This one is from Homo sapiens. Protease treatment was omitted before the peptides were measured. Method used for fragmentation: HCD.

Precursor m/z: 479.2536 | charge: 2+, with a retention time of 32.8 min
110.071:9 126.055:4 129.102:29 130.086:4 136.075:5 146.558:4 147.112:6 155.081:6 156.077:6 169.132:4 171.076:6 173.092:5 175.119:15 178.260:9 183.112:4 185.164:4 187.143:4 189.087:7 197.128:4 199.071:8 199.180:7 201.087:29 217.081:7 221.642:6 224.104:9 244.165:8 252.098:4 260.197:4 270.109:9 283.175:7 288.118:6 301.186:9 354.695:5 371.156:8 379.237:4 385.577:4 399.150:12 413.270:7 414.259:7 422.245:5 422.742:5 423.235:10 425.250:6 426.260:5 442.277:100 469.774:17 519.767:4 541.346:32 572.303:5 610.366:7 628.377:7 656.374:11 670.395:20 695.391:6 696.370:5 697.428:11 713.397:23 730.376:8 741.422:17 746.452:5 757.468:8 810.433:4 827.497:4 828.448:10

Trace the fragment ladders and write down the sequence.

The neutral mass of the precursor (m/z 479.2536, 2+) is 956.493 Da.

In the y series, reading runs from the C-terminus and begins at water plus a proton (19.018):
y1 175.119: +156.101 = R
y? 442.277: +267.158 = a gap, not read here
y? 541.346: +99.069 = V
y? 670.395: +129.049 = E
y? 741.422: +71.027 = A
y? 828.448: +87.026 = S
Mass difference, last y ion to MH+: 129.05 = E

The b ladder begins at 1.007 (a proton) and is read from the N-terminus:
b2 217.081: +216.074 = a gap that could be C + L/I, or D + T, or E + S
b3 288.118: +71.037 = A

Together the steps give ESAEV[267.158 Da]R, with each open stretch written as its mass.

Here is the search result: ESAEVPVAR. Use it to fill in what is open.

PVA weighs 267.158, for the gap of 267.158.
The peptide's calculated mass is 956.493 Da.

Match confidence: 0.99
Fragment matches: 442.277 y4 | 541.346 y5 | 201.087 internal-AE | 670.395 y6 | 741.422 y7 | 175.119 y1 | 399.150 b4-H2O | 828.448 y8 | 270.109 b3-H2O | 199.071 b2-H2O | 189.087 a2 | 217.081 b2 | 221.642 y4++ | 288.118 b3 | 425.250 y4-NH3 | 173.092 internal-AE-CO | 169.132 internal-VP-CO | 197.128 internal-VP